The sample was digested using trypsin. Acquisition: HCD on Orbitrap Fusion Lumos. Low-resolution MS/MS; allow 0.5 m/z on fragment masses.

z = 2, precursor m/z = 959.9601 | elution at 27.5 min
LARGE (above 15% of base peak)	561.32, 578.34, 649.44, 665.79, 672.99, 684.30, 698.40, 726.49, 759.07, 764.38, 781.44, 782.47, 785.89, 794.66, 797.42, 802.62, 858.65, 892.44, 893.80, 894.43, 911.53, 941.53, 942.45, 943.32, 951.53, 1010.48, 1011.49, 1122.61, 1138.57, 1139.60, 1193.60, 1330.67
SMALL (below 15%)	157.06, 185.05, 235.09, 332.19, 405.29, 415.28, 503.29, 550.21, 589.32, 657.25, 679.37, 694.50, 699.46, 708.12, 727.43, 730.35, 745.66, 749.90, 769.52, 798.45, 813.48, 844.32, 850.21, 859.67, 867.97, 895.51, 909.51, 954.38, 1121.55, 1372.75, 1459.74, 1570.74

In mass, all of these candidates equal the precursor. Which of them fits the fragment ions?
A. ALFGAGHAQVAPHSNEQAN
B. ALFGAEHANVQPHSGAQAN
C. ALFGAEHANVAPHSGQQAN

Option B. Counting the matched b and y ions gives 9 for A, 24 for B and 19 for C.

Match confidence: 0.99
Peak assignments:
ion	m/z
y7	684.30
y8	781.44
y9	909.51
y11	1122.61
y12	1193.60
y13	1330.67
y13^2+	665.79
y17^2+	867.97
b2	185.05
b6	589.32
b7	726.49
b8	797.42
b9	911.53
b10	1010.48
b11	1138.57
b13	1372.75
b15^2+	759.07
b17^2+	858.65
y8-NH3	764.38
y9-NH3	892.44
b9-NH3	894.43
b11-NH3	1121.55
a6	561.32
a7	698.40
a8	769.52
y3 or b3	332.19
y14^2+ or b14^2+	730.35
y16^2+ or b16^2+	794.66
y14 or b14	1459.74
b16-NH3 or y16-NH3	1570.74
b7 iso1	727.43
y8 iso1	782.47
b8 iso1	798.45
b9-NH3 iso1	895.51
b10 iso1	1011.49
b11 iso1	1139.60